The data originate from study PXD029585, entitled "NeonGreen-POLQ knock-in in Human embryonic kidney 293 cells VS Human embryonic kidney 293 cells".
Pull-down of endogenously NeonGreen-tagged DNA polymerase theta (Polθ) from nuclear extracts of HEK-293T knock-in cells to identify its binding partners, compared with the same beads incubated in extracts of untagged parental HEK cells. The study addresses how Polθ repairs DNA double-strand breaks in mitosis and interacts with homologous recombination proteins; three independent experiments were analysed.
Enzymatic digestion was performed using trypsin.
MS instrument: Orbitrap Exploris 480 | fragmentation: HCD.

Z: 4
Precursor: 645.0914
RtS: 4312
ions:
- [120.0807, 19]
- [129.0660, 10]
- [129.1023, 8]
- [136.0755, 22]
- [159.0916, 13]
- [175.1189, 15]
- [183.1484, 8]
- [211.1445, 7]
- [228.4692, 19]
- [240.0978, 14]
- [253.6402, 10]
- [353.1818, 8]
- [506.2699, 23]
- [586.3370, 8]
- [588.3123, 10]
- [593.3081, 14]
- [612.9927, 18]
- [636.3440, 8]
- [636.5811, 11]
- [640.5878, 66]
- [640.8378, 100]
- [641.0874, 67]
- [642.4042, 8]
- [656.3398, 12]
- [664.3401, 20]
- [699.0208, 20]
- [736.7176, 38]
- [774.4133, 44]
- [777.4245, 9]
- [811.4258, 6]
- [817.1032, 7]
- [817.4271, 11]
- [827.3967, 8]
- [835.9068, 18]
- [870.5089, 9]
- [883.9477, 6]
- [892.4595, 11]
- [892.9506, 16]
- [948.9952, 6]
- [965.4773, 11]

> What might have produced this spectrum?
  QQLLEEERTRFQELLASPAYR: high, 99%

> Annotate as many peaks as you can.
| m/z | ion |
|---|---|
| 120.0807 | imm(F) |
| 136.0755 | imm(Y) |
| 175.1189 | y1 |
| 240.0978 | b2-NH3 |
| 253.6402 | y4²⁺ |
| 353.1818 | b3-NH3 |
| 506.2699 | y4 |
| 593.3081 | y5 |
| 612.9927 | y15³⁺ |
| 640.5878 | prec-H2O⁴⁺ |
| 640.8378 | prec-NH3⁴⁺ |
| 641.0874 | prec-NH3⁴⁺ isotope |
| 664.3401 | y6 |
| 699.0208 | y17³⁺ |
| 736.7176 | y18³⁺ |
| 774.4133 | y19³⁺ |
| 777.4245 | y7 |
| 817.1032 | y20³⁺ |
| 835.9068 | b13-NH3²⁺ |
| 892.4595 | b14-NH3²⁺ |
| 948.9952 | b15-NH3²⁺ |

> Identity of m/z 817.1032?
You are looking at y20³⁺ at m/z 817.1032, which corresponds to the last 20 residues (QLLEEERTRFQELLASPAYR), charge 3+.